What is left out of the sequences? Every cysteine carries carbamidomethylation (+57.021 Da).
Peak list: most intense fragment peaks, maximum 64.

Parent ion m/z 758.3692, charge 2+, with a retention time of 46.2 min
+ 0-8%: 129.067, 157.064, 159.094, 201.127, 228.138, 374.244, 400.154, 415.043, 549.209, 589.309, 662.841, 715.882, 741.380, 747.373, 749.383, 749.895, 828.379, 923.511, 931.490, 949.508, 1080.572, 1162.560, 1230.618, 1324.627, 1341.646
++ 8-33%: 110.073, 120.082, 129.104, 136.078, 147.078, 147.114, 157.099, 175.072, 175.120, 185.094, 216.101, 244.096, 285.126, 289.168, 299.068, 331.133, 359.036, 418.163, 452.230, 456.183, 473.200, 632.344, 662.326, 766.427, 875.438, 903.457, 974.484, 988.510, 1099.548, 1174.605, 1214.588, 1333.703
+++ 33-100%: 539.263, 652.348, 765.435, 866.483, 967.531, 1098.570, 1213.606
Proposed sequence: SSQDMTTLLSYNR
Reliability: 0.99
Modifications: none | Error: +13.4 ppm | Intensity explained: 64% | Residues whose order the peaks leave open: none
Fragment ions: 136.078 = immonium Y; 147.078 = a2; 157.064 = b2-H2O; 175.072 = b2; 175.120 = y1; 201.127 = internal-LS; 216.101 = internal-SQ; 244.096 = internal-QD; 285.126 = b3-H2O; 289.168 = y2; 400.154 = b4-H2O; 418.163 = b4; 452.230 = y3; 539.263 = y4; 549.209 = b5; 652.348 = y5; 662.326 = y11-H2O²⁺; 765.435 = y6; 866.483 = y7; 949.508 = y8-H2O; 967.531 = y8; 1080.572 = y9-H2O; 1098.570 = y9; 1213.606 = y10; 1324.627 = y11-NH3; 1341.646 = y11

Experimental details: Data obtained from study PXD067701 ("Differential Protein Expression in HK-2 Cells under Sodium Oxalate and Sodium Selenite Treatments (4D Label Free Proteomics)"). Taxon: Homo sapiens. Sample details: strain: HK-2; material: cells; treatment: sodium oxalate. The proteins were cleaved with trypsin. Fragment spectra were generated by HCD and measured on Q Exactive.